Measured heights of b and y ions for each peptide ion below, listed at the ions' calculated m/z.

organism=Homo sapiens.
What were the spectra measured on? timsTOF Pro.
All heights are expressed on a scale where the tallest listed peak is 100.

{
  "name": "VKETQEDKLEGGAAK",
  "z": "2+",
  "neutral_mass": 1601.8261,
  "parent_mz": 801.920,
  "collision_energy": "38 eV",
  "msms": [[218.150,23,"y2"],[228.171,31,"b2"],[346.208,24,"y4"],[357.213,29,"b3"],[403.230,100,"y5"],[458.261,13,"b4"],[532.273,29,"y6"],[586.320,26,"b5"],[645.357,6,"y7"],[715.362,25,"b6"],[773.452,32,"y8"],[830.389,21,"b7"],[888.479,5,"y9"],[958.484,23,"b8"],[1017.521,31,"y10"],[1071.568,7,"b9"],[1145.580,16,"y11"],[1200.611,21,"b10"],[1246.627,23,"y12"],[1375.670,14,"y13"],[1385.691,25,"b13"]]
}

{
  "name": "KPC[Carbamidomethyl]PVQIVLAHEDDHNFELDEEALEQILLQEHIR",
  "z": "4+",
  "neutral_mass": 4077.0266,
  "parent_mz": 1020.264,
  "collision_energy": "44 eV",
  "msms": [[288.203,95,"y2"],[386.186,100,"b3"],[398.227,15,"y6++"],[425.262,62,"y3"],[454.769,62,"y7++"],[483.238,38,"b4"],[511.311,26,"y8++"],[553.823,29,"b10++"],[554.305,38,"y4"],[575.341,16,"y9++"],[639.862,83,"y10++"],[682.363,28,"y5"],[686.874,56,"b12++"],[696.404,70,"y11++"],[731.922,67,"y12++"],[795.447,50,"y6"],[796.444,13,"y13++"],[801.901,60,"b14++"],[908.531,98,"y7"],[922.518,13,"b8"],[1021.615,34,"y8"],[1065.507,27,"b18++"],[1122.049,48,"b19++"],[1149.674,40,"y9"],[1179.563,12,"b20++"],[1238.627,83,"y20++"],[1244.084,40,"b21++"],[1278.716,50,"y10"],[1344.124,79,"b23++"],[1391.801,16,"y11"]]
}

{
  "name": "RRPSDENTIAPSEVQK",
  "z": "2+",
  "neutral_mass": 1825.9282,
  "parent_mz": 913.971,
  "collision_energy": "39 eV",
  "msms": [[313.210,68,"b2"],[590.314,65,"y5"],[612.321,100,"b5"],[687.367,66,"y6"],[972.536,71,"y9"],[1215.622,77,"y11"]]
}

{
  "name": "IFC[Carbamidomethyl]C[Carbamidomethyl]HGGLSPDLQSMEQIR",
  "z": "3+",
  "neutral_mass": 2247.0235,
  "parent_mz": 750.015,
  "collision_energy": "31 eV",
  "msms": [[261.160,5,"b2"],[288.203,16,"y2"],[382.192,23,"y6++"],[416.262,30,"y3"],[421.190,5,"b3"],[446.221,18,"y7++"],[473.207,9,"b8++"],[502.763,27,"y8++"],[516.723,10,"b9++"],[545.304,82,"y4"],[560.277,16,"y9++"],[565.250,15,"b10++"],[581.221,9,"b4"],[608.803,43,"y10++"],[622.763,56,"b11++"],[652.319,41,"y11++"],[676.345,36,"y5"],[679.305,54,"b12++"],[718.280,22,"b5"],[743.334,14,"b13++"],[763.377,100,"y6"],[775.301,5,"b6"],[786.850,19,"b14++"],[832.323,16,"b7"],[834.412,29,"y15++"],[852.371,11,"b15++"],[891.435,71,"y7"],[916.892,9,"b16++"],[945.407,22,"b8"],[980.921,20,"b17++"],[994.443,31,"y17++"],[1004.519,17,"y8"],[1032.439,35,"b9"],[1067.977,5,"y18++"],[1119.546,23,"y9"],[1216.599,5,"y10"],[1244.519,9,"b11"],[1303.631,30,"y11"],[1357.603,17,"b12"]]
}

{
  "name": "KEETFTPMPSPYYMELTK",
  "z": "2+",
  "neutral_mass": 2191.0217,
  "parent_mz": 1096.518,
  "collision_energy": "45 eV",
  "msms": [[248.160,68,"y2"],[361.245,88,"y3"],[387.187,39,"b3"],[490.287,29,"y4"],[621.328,68,"y5"],[635.304,71,"b5"],[736.351,100,"b6"],[964.444,54,"b8"],[1044.507,88,"y8"],[1228.592,14,"y10"],[1456.685,17,"y12"],[1557.733,16,"y13"]]
}

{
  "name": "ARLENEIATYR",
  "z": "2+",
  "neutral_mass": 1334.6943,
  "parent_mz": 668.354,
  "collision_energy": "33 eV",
  "msms": [[439.230,50,"y3"],[510.267,71,"y4"],[584.315,47,"b5"],[623.351,30,"y5"],[713.358,63,"b6"],[752.394,34,"y6"],[826.442,100,"b7"],[897.479,50,"b8"],[998.527,74,"b9"]]
}

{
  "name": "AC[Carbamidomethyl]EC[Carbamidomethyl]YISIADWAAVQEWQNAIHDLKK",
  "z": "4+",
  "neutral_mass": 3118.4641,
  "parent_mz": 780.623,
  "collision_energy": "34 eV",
  "msms": [[275.208,21,"y2"],[521.148,21,"b4"],[626.844,20,"y10++"],[640.378,47,"y5"],[684.212,35,"b5"],[753.462,19,"y6"],[755.394,21,"y12++"],[797.296,59,"b6"],[840.447,17,"y14++"],[875.965,22,"y15++"],[884.328,8,"b7"],[969.005,100,"y16++"],[1026.519,8,"y17++"],[1162.095,9,"y20++"]]
}

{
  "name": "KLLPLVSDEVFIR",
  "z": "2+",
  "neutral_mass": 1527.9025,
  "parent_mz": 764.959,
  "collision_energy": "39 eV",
  "msms": [[242.186,100,"b2"],[355.270,87,"b3"],[534.340,45,"y4"],[565.407,69,"b5"],[663.382,53,"y5"],[751.508,39,"b7"],[778.409,27,"y6"],[865.441,41,"y7"],[964.510,24,"y8"],[1077.594,16,"y9"],[1174.647,61,"y10"]]
}

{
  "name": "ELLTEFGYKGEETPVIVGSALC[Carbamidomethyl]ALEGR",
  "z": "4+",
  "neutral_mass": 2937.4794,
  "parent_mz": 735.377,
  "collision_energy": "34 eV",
  "msms": [[243.134,74,"b2"],[361.183,46,"y3"],[409.713,72,"y7++"],[445.232,95,"y8++"],[474.267,100,"y4"],[545.304,20,"y5"],[586.308,41,"b5"],[634.314,18,"b11++"],[705.335,61,"y6"],[818.419,74,"y7"],[836.440,56,"y16++"],[847.420,46,"b15++"],[889.456,34,"y8"],[976.488,41,"y9"],[1033.510,18,"y10"],[1132.578,20,"y11"]]
}